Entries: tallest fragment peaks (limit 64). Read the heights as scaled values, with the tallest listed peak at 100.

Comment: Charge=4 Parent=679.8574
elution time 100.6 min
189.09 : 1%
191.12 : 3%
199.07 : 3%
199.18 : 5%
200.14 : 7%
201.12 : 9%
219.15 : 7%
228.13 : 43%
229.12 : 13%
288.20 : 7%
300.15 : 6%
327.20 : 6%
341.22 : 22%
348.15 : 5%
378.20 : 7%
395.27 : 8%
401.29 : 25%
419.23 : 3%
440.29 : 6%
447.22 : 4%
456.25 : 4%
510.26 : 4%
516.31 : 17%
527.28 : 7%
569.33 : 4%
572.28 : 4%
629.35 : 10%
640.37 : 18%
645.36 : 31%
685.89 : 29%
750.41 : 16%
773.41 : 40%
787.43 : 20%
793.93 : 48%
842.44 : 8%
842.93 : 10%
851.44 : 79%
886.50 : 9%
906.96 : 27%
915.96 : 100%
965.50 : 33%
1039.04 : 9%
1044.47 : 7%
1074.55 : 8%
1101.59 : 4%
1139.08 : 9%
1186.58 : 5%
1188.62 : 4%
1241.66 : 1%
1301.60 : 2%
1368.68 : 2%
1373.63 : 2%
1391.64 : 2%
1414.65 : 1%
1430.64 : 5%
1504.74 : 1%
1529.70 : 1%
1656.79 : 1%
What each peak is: 288.20 y2 | 401.29 y3 | 516.31 y4 | 645.36 y5 | 773.41 y6 | 1101.59 y9 | 629.35 y10^2+ | 685.89 y11^2+ | 750.41 y12^2+ | 793.93 y13^2+ | 851.44 y14^2+ | 965.50 y16^2+ | 1039.04 y17^2+ | 1074.55 y18^2+ | 228.13 b2 | 341.22 b3 | 440.29 b4 | 569.33 b5 | 640.37 b6 | 787.43 b7 | 886.50 b8 | 915.96 b16^2+ | 378.20 y6-H2O^2+ | 842.44 y14-H2O^2+ | 842.93 y14-NH3^2+ | 906.96 b16-H2O^2+ | 200.14 a2 | 201.12 internal SL | 229.12 internal VE | 300.15 internal VEA | 327.20 internal NLV | 348.15 internal EAF | 447.22 internal VEAF | 456.25 internal NLVE
First choice: LNLVEAFVEDSELRQSLQEDLLR
Probability: 0.99
PTMs: none
Chemical formula: C118H194N32O41
Theoretical neutral mass: 2715.4079 Da
Mass error: -2.7 ppm
Bond coverage: 19 of 22
Order not fixed by the main ion series: L1-N2, Q15-S16, L22-R23

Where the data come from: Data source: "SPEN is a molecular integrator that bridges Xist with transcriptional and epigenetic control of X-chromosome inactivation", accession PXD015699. The sample was taken from Mus musculus. The sample: material: nuclear extract; extract: GFP-trap immunoprecipitate. enzyme=trypsin. The peptide ions were fragmented by HCD; the mass spectrometer was Q Exactive HF-X.